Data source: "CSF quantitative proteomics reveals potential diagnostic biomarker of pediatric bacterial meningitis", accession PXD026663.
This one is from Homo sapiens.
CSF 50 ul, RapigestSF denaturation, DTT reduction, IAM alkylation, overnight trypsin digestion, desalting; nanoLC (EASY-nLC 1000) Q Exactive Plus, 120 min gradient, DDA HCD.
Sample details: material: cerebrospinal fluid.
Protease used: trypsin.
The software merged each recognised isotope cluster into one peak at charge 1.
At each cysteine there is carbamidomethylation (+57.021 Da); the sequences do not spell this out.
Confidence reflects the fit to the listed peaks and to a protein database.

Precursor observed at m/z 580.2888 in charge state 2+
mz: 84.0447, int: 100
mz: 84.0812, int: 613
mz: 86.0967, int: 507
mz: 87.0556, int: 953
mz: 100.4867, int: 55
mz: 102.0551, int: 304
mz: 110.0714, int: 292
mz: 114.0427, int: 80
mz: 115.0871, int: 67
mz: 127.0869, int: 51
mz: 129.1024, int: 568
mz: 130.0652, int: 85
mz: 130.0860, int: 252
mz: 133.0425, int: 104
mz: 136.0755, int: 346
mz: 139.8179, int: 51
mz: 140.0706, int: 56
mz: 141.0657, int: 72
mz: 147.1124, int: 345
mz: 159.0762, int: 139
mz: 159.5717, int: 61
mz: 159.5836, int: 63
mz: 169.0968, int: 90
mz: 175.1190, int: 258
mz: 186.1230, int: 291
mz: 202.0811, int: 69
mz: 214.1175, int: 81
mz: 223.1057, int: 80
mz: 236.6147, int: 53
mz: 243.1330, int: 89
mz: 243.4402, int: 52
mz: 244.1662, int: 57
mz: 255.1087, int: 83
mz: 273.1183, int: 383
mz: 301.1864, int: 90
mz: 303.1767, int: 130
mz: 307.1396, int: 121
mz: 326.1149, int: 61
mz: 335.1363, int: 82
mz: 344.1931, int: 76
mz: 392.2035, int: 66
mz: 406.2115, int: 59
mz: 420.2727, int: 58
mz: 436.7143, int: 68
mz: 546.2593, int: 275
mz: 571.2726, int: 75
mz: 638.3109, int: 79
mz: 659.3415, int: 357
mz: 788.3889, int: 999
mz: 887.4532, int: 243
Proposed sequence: ASNVEINEGAR
Assignment confidence: almost certain
Chemical formula: C46H78N16O19
Error: +0.1 ppm
Explained intensity: 51%
Protein's organism: Homo sapiens
Neutral mass: 1158.563 Da
Residues whose order the peaks leave open: A1-S2, N7-E8, G9-A10
Fragment ions: [(84.0447, "immonium E-H2O"), (86.0967, "immonium L/I"), (87.0556, "immonium N"), (102.0551, "immonium E"), (141.0657, "b2-H2O"), (159.0762, "b2"), (175.1190, "y1"), (255.1087, "b3-H2O"), (273.1183, "b3"), (303.1767, "y3"), (546.2593, "y5"), (571.2726, "p-H2O++"), (659.3415, "y6"), (788.3889, "y7"), (887.4532, "y8")]